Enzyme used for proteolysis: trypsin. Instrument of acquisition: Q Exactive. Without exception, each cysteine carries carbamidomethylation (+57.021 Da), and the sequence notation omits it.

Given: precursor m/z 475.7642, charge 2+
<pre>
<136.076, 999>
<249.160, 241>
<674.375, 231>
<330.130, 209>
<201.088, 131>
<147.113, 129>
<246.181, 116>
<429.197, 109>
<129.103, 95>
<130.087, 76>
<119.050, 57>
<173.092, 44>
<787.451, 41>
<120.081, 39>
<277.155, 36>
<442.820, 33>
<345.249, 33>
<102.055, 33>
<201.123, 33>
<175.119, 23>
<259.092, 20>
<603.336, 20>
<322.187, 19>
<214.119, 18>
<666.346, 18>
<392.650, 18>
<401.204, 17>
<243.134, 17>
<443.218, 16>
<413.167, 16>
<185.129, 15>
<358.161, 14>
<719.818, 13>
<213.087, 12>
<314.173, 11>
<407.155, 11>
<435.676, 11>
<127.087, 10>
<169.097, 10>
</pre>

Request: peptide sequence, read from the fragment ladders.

Precursor m/z 475.7642, charge 2+, neutral mass 949.514 Da.

y ions in order from the C-terminus, measured from water plus a proton (19.018):
y1 147.113: +128.095 = K
y2 246.181: +99.068 = V
y3 345.249: +99.068 = V
y5 603.336: +258.087 = a mass that would fit E + E
y6 674.375: +71.039 = A
y7 787.451: +113.076 = L/I
Delta (MH+ - last y): 163.07 = Y

These singly charged ions give only part of the sequence: YLA{258.087}VVK. L stands for leucine or isoleucine, which have the same mass.

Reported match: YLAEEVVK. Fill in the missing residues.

258.087 = EE (calculated 258.085)
The peptide's calculated mass is 949.512 Da.

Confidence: 0.99
Peak identities:
- E immonium, 102.055
- y1-H2O, 129.103
- y1-NH3, 130.087
- Y immonium, 136.076
- y1, 147.113
- internal-AE-CO, 173.092
- internal-LA, 185.129
- internal-AE, 201.088
- y2, 246.181
- a2, 249.160
- internal-EE, 259.092
- b2, 277.155
- internal-LAE, 314.173
- internal-AEE, 330.130
- y3, 345.249
- internal-EEV, 358.161
- internal-AEEV, 429.197
- y5, 603.336
- y6, 674.375
- y7, 787.451